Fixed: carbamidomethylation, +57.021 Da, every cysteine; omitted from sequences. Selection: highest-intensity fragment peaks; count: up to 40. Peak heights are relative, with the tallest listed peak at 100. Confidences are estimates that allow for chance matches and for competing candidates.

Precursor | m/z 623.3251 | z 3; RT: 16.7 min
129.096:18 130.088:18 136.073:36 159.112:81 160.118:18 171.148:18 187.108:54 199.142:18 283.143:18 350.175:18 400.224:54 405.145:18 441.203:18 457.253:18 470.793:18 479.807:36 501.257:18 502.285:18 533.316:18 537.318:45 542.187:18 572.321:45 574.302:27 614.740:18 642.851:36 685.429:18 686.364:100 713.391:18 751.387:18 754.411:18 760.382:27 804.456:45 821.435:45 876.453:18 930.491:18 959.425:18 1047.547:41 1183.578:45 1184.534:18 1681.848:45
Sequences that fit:
- SVYFSPTDKSAIATPQR: good
Modifications: none | Molecular formula: C83H130N22O27 | Calculated mass: 1866.9476 Da | Precursor mass error: +3.2 ppm | Share of listed intensity explained: 42% | Bonds covered: 7 of 16 | Precursor neutral mass: 1866.953 Da
Assignments:
* 400.224 = y3
* 572.321 = y5
* 642.851 = y12^2
* 686.364 = y13^2
* 1681.848 = y15
* 187.108 = b2
* 350.175 = b3
* 1183.578 = b11
* 751.387 = y14-NH3^2
* 159.112 = a2

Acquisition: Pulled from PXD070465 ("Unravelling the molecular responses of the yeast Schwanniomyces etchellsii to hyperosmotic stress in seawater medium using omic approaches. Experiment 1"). Recorded for this sample: organism: Schwanniomyces etchellsii; strain: CECT 11406; material: yeast cells. The protease used was trypsin. The instrument used was TripleTOF 6600+.